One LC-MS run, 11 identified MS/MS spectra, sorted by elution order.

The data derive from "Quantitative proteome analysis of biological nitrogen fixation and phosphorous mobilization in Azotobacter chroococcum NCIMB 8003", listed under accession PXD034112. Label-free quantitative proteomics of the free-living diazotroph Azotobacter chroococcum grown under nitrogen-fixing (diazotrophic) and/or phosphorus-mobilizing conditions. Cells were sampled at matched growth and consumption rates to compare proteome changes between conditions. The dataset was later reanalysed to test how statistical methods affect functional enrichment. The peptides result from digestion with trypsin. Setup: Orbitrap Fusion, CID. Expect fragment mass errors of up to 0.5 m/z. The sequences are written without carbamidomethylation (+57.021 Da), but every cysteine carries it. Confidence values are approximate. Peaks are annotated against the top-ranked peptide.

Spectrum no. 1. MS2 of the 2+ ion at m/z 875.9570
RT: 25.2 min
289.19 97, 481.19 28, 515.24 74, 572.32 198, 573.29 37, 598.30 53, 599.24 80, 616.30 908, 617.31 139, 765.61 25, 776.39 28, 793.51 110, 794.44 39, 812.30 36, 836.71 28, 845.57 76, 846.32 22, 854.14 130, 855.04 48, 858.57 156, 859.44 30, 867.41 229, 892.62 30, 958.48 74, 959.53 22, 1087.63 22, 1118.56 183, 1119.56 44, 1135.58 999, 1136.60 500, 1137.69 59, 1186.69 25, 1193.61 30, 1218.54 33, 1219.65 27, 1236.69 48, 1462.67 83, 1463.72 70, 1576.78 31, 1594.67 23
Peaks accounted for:
289.19	y2
515.24	y4
616.30	y5
958.48	y8
1087.63	y9
1186.69	y10
1594.67	y14
793.51	b7
892.62	b8
1135.58	b10
1236.69	b11
1462.67	b13
598.30	y5-18
599.24	y5-17
776.39	b7-17
1118.56	b10-17
1218.54	b11-18
617.31	y5 isotope
794.44	b7 isotope
959.53	y8 isotope
1119.56	b10-17 isotope
1136.60	b10 isotope
Peptide call: RIGHTVEVQDTPENR (99%)
Calculated monoisotopic mass: 1749.8758 Da

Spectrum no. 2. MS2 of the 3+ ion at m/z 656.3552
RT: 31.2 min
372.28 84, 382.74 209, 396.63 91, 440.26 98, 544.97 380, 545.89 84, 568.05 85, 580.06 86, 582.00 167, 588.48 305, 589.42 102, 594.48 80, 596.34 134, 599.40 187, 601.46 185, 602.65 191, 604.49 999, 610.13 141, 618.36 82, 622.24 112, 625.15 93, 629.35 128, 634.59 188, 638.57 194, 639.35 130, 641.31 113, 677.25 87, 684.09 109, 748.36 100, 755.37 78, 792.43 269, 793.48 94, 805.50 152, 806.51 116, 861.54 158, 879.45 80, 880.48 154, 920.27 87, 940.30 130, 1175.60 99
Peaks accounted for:
748.36	y7
805.50	y8
544.97	y10^2
1175.60	y11
588.48	y11^2
755.37	y14^2
861.54	y16^2
596.34	b6
792.43	b8
879.45	b9
440.26	b9^2
582.00	b11^2
684.09	b13^2
601.46	y6 or b12-18^2
793.48	b8 isotope
Peptide call: TSGGRHPVSPWGFPTKGAK (90%)
Calculated monoisotopic mass: 1966.0173 Da

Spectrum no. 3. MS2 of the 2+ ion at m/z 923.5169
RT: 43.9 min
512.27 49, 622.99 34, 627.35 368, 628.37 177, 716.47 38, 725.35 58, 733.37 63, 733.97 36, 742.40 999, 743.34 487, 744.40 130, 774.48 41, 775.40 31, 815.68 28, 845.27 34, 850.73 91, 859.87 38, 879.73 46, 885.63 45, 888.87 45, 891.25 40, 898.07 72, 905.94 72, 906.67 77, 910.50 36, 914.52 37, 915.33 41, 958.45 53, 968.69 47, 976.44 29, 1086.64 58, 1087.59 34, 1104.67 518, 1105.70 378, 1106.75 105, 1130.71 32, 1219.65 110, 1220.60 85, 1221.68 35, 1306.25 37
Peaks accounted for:
716.47	y7
1104.67	y10
1219.65	y11
512.27	b4
627.35	b5
742.40	b6
1130.71	b9
850.73	b15^2
1086.64	y10-18
725.35	b6-17
914.52	p-18^2
628.37	b5 isotope
743.34	b6 isotope
1105.70	y10 isotope
1220.60	y11 isotope
Peptide call: REILDDPKYGSQILAK (90%)
Calculated monoisotopic mass: 1844.9996 Da

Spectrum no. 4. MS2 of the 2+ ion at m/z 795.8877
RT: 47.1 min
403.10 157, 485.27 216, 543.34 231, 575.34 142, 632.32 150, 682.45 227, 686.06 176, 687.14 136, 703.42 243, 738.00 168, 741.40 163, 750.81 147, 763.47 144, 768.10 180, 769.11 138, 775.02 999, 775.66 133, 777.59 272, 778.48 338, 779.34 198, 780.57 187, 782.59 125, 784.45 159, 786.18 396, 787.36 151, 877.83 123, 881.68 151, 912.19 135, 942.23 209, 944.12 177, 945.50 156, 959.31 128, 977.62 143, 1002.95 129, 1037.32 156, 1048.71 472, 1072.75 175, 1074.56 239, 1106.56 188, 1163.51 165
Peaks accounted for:
485.27	y5
632.32	y6
1048.71	y10
1163.51	y11
682.45	y13^2
543.34	b5
959.31	b9
1106.56	b10
Peptide call: INAEDPATFM(ox)PSPGK (90%)
Calculated monoisotopic mass: 1589.7396 Da

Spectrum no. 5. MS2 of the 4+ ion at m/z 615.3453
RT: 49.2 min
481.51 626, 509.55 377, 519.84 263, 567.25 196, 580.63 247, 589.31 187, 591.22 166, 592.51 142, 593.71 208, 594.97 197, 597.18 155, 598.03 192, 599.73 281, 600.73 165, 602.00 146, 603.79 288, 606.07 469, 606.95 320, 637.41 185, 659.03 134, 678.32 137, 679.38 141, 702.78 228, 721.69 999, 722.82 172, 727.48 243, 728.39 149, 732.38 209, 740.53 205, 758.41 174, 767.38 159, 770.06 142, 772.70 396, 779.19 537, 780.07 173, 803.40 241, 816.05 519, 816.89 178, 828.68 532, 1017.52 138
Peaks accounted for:
637.41	y12^2
721.69	y14^2
481.51	y14^3
779.19	y15^2
519.84	y15^3
828.68	y16^2
732.38	b7
803.40	b8
1017.52	b10
509.55	b10^2
593.71	b12^2
Peptide call: IKAYANAAVDPAIM(ox)GIGPVSATRR (90%)
Calculated monoisotopic mass: 2457.3162 Da

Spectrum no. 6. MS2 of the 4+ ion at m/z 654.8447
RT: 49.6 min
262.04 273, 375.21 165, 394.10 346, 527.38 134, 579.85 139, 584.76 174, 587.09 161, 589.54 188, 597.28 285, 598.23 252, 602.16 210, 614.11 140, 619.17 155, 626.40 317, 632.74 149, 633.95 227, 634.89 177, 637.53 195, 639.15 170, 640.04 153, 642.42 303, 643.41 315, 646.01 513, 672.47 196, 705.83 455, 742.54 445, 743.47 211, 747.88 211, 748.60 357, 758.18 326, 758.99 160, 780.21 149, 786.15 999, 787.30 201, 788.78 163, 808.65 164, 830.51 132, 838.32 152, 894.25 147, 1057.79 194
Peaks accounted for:
527.38	y5
758.18	y14^2
808.65	y15^2
672.47	y19^3
1057.79	y20^2
375.21	b3
602.16	b5
830.51	b7
262.04	y2 or b2
786.15	y22^3 or b22^3
Peptide call: NM(ox)IQVDLNGTTLQYPVKSAHGASR (99%)
Calculated monoisotopic mass: 2615.3126 Da

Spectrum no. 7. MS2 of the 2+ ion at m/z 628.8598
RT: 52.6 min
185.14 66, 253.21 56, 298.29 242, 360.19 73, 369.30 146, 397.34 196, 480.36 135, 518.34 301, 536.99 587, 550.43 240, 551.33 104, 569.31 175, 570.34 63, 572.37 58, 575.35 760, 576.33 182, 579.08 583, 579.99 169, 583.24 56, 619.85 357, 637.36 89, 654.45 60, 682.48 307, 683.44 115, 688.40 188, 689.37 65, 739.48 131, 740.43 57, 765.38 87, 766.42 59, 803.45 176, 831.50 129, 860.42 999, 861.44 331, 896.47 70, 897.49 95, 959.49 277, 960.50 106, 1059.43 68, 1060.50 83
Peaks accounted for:
360.19	y3
518.34	y5
575.35	y6
688.40	y7
803.45	y8
860.42	y9
959.49	y10
480.36	y10^2
536.99	y11^2
572.37	y12^2
185.14	b2
298.29	b3
397.34	b4
569.31	b6
682.48	b7
739.48	b8
897.49	b10
369.30	a4
654.45	a7
619.85	p-18^2
570.34	b6 isotope
576.33	y6 isotope
683.44	b7 isotope
689.37	y7 isotope
740.43	b8 isotope
861.44	y9 isotope
960.50	y10 isotope
Peptide call: LALVGDIGGTNAR (99%)
Calculated monoisotopic mass: 1255.6884 Da

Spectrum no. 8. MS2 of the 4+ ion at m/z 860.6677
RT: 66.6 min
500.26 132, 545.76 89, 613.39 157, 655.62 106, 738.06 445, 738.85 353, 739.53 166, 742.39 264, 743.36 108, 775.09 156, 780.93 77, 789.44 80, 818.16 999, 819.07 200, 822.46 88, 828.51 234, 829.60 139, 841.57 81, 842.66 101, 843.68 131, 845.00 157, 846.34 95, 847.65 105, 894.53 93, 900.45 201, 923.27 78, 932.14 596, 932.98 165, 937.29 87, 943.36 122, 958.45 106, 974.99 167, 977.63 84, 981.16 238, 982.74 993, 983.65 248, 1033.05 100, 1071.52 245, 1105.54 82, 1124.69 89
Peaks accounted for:
738.06	y13^2
818.16	y14^2
932.14	y16^2
982.74	y17^2
655.62	y17^3
1124.69	y20^2
900.45	y24^3
981.16	y26^3
1071.52	y29^3
500.26	b5
613.39	b6
742.39	b7
958.45	b9
1105.54	b10
789.44	b15^2
845.00	b16-18^2
743.36	b7 isotope
Peptide call: VEDGVLESEFSGNLTEVCPTGVFTDKTHSER (90%)
Calculated monoisotopic mass: 3438.5885 Da

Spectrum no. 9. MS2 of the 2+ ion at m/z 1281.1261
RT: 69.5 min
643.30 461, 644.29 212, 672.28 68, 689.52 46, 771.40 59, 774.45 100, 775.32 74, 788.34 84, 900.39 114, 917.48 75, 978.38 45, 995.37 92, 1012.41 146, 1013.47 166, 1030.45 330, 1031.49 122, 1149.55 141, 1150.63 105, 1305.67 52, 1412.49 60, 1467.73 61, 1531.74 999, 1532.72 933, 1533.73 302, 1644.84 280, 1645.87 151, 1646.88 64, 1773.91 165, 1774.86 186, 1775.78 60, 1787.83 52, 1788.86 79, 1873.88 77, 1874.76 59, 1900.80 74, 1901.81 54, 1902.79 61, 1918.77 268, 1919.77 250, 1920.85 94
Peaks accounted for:
643.30	y6
774.45	y7
1149.55	y10
1305.67	y12
1531.74	y14
1644.84	y15
1773.91	y16
689.52	b7
788.34	b8
917.48	b9
1030.45	b10
1787.83	b17
1918.77	b18
672.28	b7-17
771.40	b8-17
900.39	b9-17
1012.41	b10-18
1013.47	b10-17
1900.80	b18-18
644.29	y6 isotope
1031.49	b10 isotope
1150.63	y10 isotope
1532.72	y14 isotope
1645.87	y15 isotope
1774.86	y16 isotope
1919.77	b18 isotope
Peptide call: TTDVTGNVELPEGVEM(ox)VMPGDNIK (90%)
Calculated monoisotopic mass: 2560.2037 Da

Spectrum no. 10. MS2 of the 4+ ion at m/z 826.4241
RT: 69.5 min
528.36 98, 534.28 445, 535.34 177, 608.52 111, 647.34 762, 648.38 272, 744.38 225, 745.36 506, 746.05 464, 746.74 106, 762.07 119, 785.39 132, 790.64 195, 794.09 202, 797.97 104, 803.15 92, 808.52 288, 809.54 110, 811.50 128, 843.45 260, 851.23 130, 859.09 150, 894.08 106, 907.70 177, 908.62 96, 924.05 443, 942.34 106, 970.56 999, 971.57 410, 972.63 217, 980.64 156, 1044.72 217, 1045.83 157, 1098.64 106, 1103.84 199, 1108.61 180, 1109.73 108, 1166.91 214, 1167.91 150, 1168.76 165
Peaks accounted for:
970.56	y9
1098.64	y10
745.36	y13^2
859.09	y15^2
1044.72	y18^2
534.28	b4
843.45	b7
608.52	b10^2
794.09	b13^2
851.23	b14^2
907.70	b15^2
647.34	y6 or b5
744.38	y7 or b6
1166.91	y20^2 or b19^2
535.34	b4 isotope
Peptide call: DRFDIPVKDEELENLPFFKPEPNSAEAR (90%)
Calculated monoisotopic mass: 3301.6255 Da

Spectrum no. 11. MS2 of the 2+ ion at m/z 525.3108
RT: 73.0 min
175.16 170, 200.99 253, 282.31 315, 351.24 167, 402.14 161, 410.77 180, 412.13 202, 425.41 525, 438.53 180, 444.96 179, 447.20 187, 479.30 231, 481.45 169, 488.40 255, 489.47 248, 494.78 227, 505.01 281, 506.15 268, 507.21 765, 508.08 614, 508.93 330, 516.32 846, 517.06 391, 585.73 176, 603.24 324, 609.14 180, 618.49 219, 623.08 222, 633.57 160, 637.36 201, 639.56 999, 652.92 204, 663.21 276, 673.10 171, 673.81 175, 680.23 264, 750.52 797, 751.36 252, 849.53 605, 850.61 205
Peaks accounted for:
175.16	y1
488.40	y4
603.24	y5
750.52	y6
849.53	y7
425.41	y7^2
200.99	b2
447.20	b4
282.31	b3-18
516.32	p-18^2
751.36	y6 isotope
850.61	y7 isotope
Peptide call: LSVFDSILR (98%)
Calculated monoisotopic mass: 1048.5917 Da